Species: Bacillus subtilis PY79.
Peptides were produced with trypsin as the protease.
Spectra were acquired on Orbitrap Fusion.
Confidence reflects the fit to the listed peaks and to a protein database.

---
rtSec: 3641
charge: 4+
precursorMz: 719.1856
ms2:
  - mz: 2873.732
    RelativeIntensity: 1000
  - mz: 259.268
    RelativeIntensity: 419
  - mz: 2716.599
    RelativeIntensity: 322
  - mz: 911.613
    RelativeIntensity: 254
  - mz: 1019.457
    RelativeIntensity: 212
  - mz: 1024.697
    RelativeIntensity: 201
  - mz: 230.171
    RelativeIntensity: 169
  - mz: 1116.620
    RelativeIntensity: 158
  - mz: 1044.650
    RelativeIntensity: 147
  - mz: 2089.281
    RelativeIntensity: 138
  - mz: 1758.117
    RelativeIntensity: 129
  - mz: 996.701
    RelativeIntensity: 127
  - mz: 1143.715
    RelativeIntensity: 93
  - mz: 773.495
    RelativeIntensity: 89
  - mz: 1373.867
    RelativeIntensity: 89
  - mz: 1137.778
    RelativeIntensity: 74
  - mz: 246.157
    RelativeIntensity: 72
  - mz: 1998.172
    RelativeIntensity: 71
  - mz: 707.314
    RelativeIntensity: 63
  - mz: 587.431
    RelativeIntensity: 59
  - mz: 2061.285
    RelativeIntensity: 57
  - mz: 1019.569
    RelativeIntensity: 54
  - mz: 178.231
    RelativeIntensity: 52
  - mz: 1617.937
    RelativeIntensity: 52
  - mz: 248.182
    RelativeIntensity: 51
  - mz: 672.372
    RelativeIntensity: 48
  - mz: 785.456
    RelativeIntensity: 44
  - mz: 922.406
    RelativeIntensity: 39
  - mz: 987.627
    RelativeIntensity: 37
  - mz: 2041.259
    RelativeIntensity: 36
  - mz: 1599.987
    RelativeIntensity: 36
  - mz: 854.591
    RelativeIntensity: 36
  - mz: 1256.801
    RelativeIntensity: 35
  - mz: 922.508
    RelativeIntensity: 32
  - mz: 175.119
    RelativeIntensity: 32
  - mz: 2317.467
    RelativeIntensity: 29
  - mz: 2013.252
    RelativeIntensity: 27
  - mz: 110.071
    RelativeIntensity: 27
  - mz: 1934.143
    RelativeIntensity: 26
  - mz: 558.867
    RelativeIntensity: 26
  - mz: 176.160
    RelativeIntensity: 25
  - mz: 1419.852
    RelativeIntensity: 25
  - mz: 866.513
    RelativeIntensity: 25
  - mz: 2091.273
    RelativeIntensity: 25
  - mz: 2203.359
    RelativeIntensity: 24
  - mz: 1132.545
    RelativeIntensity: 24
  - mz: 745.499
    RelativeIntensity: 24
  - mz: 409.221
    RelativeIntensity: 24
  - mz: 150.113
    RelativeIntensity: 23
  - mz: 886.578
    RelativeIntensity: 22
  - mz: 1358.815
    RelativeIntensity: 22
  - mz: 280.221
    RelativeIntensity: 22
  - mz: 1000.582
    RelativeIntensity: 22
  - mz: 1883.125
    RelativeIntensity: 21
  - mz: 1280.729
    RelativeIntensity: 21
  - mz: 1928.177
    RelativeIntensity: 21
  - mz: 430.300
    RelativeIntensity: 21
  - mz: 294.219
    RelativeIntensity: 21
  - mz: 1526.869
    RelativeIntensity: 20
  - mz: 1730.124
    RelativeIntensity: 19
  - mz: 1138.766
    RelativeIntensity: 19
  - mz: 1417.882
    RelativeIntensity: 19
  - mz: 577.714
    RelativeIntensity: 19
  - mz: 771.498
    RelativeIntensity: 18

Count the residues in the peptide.
It contains 21 residues.

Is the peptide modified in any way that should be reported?
Yes. On the peptide: a TMT 6/10/11-plex tag on the N-terminus, a TMT 6/10/11-plex tag on K1 and a TMT 6/10/11-plex tag on K11.

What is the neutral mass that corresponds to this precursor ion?
From (m/z − 1.00728) × 4 we get 2872.713 Da.

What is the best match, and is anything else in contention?
[+229.1629]-K[+229.1629]GEITGVIGSK[+229.1629]PPHILSPEAR
Estimated confidence: 99%

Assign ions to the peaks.
ion	m/z
imm H	110.07
y1	175.12
cleaved tag	230.17
y2	246.16
b1(2+)	294.22
b1	587.43
y6	672.37
a3	745.50
b3	773.50
y7	785.46
b4	886.58
y8	922.51
b5	987.63
y9	1019.57
b6	1044.65
y10	1116.62
b7	1143.72
b8	1256.80
y13	1617.94
a11	1730.12
b11	1758.12
a14	2061.29
b14	2089.28
p	2873.73

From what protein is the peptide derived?
Putative aminopeptidase YsdC (ysdC, P94521), residues 109 to 129.

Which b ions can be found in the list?
b1, b3, b4, b5, b6, b7, b8, b11 and b14.